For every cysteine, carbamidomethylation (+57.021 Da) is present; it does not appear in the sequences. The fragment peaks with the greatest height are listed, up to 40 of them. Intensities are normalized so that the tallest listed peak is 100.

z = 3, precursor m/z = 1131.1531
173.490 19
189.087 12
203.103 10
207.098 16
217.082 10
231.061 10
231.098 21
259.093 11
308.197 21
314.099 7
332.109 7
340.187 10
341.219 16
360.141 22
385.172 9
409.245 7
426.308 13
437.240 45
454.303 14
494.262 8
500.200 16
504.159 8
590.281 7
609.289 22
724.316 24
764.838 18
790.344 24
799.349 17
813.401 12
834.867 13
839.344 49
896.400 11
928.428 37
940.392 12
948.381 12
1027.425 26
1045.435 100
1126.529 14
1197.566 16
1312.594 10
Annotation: y2 +TS 207.098 | y9 948.381 | y10 +P 1045.435 | b4 341.219 | b5 +I 454.303 | b8 +DED 813.401 | b9 +D 928.428 | b11 +PT 1126.529 | b12 +A 1197.566 | b13 +D 1312.594 | y2-H2O 189.087 | y10-H2O 1027.425 | a5 426.308 | int. PPL 308.197 | int. DDT-H2O 314.099 | int. DDT 332.109 | int. PLE 340.187 | int. TEE 360.141 | int. DPTA 385.172 | int. PPLE 437.240 | int. PPLEG 494.262 | int. PTADD 500.200 | int. PPLEGD 609.289
Best hit: LGLGIDEDDPTADDTSAAVTEEMPPLEGDDDTS
Assignment confidence: 0.90
Also possible: n/a
Calculated monoisotopic mass: 3390.4304 Da
Error: +2.1 ppm
Share of listed intensity explained: 63%
Protein match: Heat shock protein HSP 90-alpha (HSP90AA1, P07900)
Protein's organism: Homo sapiens
Neutral mass: 3390.437 Da
Residues the ladder does not order: L1-G4, D6-D8, P10-T11, D14-M23, P25-D31, T32-S33

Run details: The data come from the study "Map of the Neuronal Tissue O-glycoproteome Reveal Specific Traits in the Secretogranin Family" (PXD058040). The sample was taken from Homo sapiens. Experimental condition: strain: SH-SY5Y; material: conditioned culture medium (secretome); genotype: wild type; medium: serum-free RPMI. Digested with trypsin. Mass spectrometer: Orbitrap Fusion. Fragmentation method: HCD.